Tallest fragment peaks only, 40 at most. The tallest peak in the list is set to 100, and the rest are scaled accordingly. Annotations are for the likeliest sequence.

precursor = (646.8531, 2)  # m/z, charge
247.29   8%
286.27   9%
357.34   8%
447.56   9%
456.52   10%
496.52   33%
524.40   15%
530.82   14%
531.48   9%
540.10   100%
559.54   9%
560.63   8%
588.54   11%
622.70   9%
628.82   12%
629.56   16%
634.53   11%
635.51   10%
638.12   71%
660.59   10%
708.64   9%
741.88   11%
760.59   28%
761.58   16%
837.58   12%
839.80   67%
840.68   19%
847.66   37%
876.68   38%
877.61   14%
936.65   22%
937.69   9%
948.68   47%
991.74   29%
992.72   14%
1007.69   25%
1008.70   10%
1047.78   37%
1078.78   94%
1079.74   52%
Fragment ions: 286.27 y5++, 357.34 y3, 456.52 y4, 496.52 y8++, 540.10 y9++, 638.12 parent-H2O++, 708.64 y6, 837.58 b7, 936.65 b8, 937.69 b8 isotope, 991.74 y8, 992.72 y8 isotope, 1078.78 y9, 1079.74 y9 isotope
Possible identities:
* TLSPWHDVPLK (confident, 99%)
Theoretical neutral mass: 1291.6925 Da
Bonds covered: 6 of 10
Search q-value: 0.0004
Order taken from the database: T1-L2, P4-W5, P9-K11

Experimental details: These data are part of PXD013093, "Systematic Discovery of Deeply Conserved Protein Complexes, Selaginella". Biological source: Selaginella moellendorffii. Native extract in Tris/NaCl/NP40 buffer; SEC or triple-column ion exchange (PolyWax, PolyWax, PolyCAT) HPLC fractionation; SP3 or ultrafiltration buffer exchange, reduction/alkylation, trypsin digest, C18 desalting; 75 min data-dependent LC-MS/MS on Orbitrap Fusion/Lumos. Recorded for this sample: run type: fraction series; material: green tissue; extract: native protein extract, size exclusion chromatography; fraction: SEC fraction 26. Digest: trypsin. Instrument | Orbitrap Fusion Lumos. Fragments were measured at unit resolution, so match them within 0.5 m/z.